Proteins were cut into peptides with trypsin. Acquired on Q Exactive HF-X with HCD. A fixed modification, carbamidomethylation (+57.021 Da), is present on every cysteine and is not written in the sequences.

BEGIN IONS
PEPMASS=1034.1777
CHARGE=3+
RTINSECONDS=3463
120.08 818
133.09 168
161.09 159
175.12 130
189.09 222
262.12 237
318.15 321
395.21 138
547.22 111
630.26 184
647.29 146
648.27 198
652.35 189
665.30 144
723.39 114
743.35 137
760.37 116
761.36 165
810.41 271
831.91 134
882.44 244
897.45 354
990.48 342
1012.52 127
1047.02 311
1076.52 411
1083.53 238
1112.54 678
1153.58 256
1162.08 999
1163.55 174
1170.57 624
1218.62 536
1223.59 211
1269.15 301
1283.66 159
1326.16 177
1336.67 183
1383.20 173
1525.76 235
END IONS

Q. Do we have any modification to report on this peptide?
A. Modifications to report: none.

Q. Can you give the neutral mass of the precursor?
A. First m/z − 1.00728, then × 3: 3099.511 Da.

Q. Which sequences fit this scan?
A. {"STFNNTIVMITDTHGNAISWSSAGSLGYR": 0.99}

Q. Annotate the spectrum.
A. y1 at 175.12, y3 at 395.21, y6 at 652.35, y7 at 723.39, y8 at 810.41, y9 at 897.45, y10 at 1083.53, y11 at 1170.57, y12 at 1283.66, y15 at 1525.76, y16 2+ at 831.91, y17 2+ at 882.44, y19 2+ at 990.48, y20 2+ at 1047.02, y21 2+ at 1112.54, y22 2+ at 1162.08, y23 2+ at 1218.62, y24 2+ at 1269.15, y25 2+ at 1326.16, y26 2+ at 1383.20, b2 at 189.09, b6 at 665.30, y13-H2O at 1336.67, b3-H2O at 318.15, b5-NH3 at 547.22, b6-H2O at 647.29, b6-NH3 at 648.27, b7-H2O at 760.37, b7-NH3 at 761.36, a2 at 161.09, FN internal at 262.12, Imm-F at 120.08